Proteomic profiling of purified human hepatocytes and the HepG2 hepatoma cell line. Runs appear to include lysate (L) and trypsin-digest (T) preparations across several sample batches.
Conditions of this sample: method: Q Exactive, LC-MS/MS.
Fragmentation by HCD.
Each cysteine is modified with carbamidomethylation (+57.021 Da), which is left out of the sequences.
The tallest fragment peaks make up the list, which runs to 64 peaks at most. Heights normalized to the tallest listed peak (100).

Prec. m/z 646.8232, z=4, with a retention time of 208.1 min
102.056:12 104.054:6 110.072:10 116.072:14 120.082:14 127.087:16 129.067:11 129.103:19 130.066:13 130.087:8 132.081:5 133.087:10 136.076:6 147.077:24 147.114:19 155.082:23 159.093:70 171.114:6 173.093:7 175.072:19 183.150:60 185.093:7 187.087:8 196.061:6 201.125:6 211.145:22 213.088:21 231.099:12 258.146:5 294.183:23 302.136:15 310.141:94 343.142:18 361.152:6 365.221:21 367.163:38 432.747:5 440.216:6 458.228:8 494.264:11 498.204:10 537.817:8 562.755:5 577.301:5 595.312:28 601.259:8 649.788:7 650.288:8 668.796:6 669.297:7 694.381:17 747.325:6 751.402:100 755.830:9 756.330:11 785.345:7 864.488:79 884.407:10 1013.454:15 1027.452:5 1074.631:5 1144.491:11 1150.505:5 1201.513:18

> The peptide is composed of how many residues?
The peptide is 23 residues long.

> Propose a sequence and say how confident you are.
  SSWWTHVEMGPPDPILGVTEAFK: 99%

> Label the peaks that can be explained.
imm(E) = 102.056, imm(M) = 104.054, imm(H) = 110.072, imm(F) = 120.082, GP-CO internal = 127.087, y1-H2O = 129.103, y1-NH3 = 130.087, a2 = 147.077, y1 = 147.114, GP internal = 155.082, imm(W) = 159.093, LG internal = 171.114, b2 = 175.072, PI-CO internal = 183.150, PD-CO internal = 185.093, VT internal = 201.125, PI internal = 211.145, PD internal = 213.088, TE internal = 231.099, GVT internal = 258.146, y2 = 294.183, TEA internal = 302.136, PPD internal = 310.141, b3-H2O = 343.142, b3 = 361.152, y3 = 365.221, GPPD internal = 367.163, y8++ = 432.747, y4 = 494.264, y10++ = 537.817, y5-H2O = 577.301, y5 = 595.312, b10++ = 601.259, b11++ = 649.788, b11++ iso1 = 650.288, y6 = 694.381, y7 = 751.402, b13++ = 755.830, b13++ iso1 = 756.330, b6 = 785.345, y8 = 864.488, b7 = 884.407, b8 = 1013.454, y10 = 1074.631, b9 = 1144.491, b10 = 1201.513

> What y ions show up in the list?
y1, y2, y3, y4, y5, y6, y7, y8 and y10.

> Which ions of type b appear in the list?
b2, b3, b6, b7, b8, b9, b10, b11 and b13.

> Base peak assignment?
Ion y7 is the peak at m/z 751.402: the last 7 residues (GVTEAFK), charge 1+.